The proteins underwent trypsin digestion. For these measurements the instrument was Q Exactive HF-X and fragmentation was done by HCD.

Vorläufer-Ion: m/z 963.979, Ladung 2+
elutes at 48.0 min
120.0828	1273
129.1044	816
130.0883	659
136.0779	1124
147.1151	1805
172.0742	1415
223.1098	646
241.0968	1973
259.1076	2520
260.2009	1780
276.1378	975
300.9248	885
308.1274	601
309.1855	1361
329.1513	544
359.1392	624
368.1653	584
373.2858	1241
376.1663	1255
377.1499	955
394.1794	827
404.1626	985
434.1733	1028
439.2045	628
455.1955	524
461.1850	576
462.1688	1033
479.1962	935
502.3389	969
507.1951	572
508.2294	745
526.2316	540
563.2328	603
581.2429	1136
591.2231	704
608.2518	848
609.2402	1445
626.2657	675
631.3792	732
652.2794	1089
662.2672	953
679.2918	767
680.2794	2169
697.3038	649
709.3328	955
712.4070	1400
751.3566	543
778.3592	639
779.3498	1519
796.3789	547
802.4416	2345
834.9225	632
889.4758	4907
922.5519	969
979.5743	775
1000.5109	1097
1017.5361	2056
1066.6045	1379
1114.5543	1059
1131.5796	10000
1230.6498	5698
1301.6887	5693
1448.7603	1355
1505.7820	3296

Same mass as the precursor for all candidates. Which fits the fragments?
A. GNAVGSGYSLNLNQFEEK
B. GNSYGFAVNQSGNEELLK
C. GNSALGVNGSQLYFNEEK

Answer: B

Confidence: 99%
Assignments:
120.0828,immonium F
129.1044,y1-H2O
130.0883,y1-NH3
136.0779,immonium Y
147.1151,y1
172.0742,b2
241.0968,b3-H2O
259.1076,b3
260.2009,y2
276.1378,int GFA
308.1274,int SYG
368.1653,int YGF
373.2858,y3
404.1626,b4-H2O
439.2045,int YGFA
455.1955,int SYGF
461.1850,b5-H2O
462.1688,b5-NH3
479.1962,b5
608.2518,b6-H2O
609.2402,b6-NH3
626.2657,b6
631.3792,y5
679.2918,b7-H2O
680.2794,b7-NH3
697.3038,b7
778.3592,b8-H2O
779.3498,b8-NH3
796.3789,b8
802.4416,y7
834.9225,y15²⁺
889.4758,y8
1000.5109,y9-NH3
1017.5361,y9
1114.5543,y10-NH3
1131.5796,y10
1230.6498,y11
1301.6887,y12
1448.7603,y13
1505.7820,y14